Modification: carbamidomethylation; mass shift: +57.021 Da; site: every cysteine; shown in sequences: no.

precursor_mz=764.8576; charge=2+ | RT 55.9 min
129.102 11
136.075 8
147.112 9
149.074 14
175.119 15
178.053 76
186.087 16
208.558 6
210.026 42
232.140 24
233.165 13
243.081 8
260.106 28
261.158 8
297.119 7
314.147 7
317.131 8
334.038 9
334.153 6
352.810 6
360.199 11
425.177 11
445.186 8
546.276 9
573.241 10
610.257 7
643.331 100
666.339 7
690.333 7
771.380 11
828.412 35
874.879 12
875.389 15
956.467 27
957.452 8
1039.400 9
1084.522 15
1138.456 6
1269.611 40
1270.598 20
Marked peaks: y_1 = 175.119, y_2 = 232.140, y_3 = 360.199, y_4 = 546.276, y_5 = 643.331, y_6 = 771.380, y_7 = 828.412, y_8 = 956.467, y_9 = 1084.522, y_11 = 1269.611, b_2 = 260.106, b_3 = 317.131, b_4 = 445.186, b_5 = 573.241, b_2-NH3 = 243.081, int(QG) = 186.087, int(QGQ) = 314.147
Top hit: MQGQQQGQPWQGR, 0.99
Chemical formula: C63H97N23O20S
Calculated mass: 1527.7001 Da
Precursor error: +0.4 ppm
Share of listed intensity explained: 54%
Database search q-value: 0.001
Precursor neutral mass: 1527.701 Da
Residues the ladder does not order: M1-Q2

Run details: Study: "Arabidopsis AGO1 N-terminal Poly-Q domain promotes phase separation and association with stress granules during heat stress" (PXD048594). Biological source: Arabidopsis thaliana. GFP-trap magnetic IP from ground seedlings, on-bead trypsin digestion, nanoLC-MS/MS on Q Exactive Plus with EASY-nanoLC 1000; Mascot and Proline spectral counts. Experimental condition: material: seedlings, GFP immunoprecipitate. The digest was prepared with trypsin. Tandem mass spectra were obtained on Q Exactive Plus.